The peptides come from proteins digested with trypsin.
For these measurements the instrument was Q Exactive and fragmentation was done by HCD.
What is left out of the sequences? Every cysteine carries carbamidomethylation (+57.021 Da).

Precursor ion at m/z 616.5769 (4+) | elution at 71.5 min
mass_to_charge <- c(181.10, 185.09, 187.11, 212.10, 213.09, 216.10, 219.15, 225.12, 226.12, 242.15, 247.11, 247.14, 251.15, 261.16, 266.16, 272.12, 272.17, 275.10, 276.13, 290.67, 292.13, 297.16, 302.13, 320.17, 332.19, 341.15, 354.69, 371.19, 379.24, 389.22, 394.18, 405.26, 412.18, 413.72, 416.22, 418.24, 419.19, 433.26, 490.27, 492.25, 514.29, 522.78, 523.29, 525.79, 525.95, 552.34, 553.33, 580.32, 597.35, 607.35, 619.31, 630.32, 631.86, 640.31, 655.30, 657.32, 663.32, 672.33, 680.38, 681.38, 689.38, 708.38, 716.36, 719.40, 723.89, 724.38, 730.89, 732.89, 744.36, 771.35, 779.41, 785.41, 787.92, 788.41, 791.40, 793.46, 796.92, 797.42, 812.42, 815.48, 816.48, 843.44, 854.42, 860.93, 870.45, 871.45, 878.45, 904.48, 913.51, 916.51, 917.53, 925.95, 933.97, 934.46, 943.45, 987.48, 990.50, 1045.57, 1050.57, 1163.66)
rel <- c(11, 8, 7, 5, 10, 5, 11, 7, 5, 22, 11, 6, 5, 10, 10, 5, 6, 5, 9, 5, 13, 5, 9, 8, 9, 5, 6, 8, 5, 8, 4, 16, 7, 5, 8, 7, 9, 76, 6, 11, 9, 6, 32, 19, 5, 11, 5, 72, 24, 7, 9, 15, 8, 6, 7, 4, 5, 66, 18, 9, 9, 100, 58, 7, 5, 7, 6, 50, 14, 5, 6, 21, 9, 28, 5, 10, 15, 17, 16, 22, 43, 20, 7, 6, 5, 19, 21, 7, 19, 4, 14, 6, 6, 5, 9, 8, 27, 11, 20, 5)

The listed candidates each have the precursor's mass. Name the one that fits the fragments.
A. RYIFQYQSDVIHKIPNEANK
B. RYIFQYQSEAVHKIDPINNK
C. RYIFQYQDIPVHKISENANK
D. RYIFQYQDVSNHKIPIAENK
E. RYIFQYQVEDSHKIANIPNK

Option: A; peptide: RYIFQYQSDVIHKIPNEANK.

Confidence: 99%
Explained peaks: 261.16 y2+ | 332.19 y3+ | 672.33 y6+ | 785.41 y7+ | 913.51 y8+ | 1050.57 y9+ | 525.79 y9++ | 1163.66 y10+ | 631.86 y11++ | 689.38 y12++ | 732.89 y13++ | 796.92 y14++ | 878.45 y15++ | 320.17 b2+ | 433.26 b3+ | 580.32 b4+ | 290.67 b4++ | 708.38 b5+ | 354.69 b5++ | 871.45 b6+ | 655.30 y6-NH3+ | 723.89 y13-H2O++ | 724.38 y13-NH3++ | 787.92 y14-H2O++ | 788.41 y14-NH3++ | 933.97 y16-NH3++ | 854.42 b6-NH3+ | 405.26 a3+ | 680.38 a5+ | 212.10 internal PN | 216.10 internal QS | 251.15 internal IH | 266.16 internal HK | 276.13 internal FQ | 292.13 internal QY | 302.13 internal SDV | 341.15 internal PNE | 379.24 internal IHK | 389.22 internal IFQ | 412.18 internal PNEA | 797.42 y14++ 13C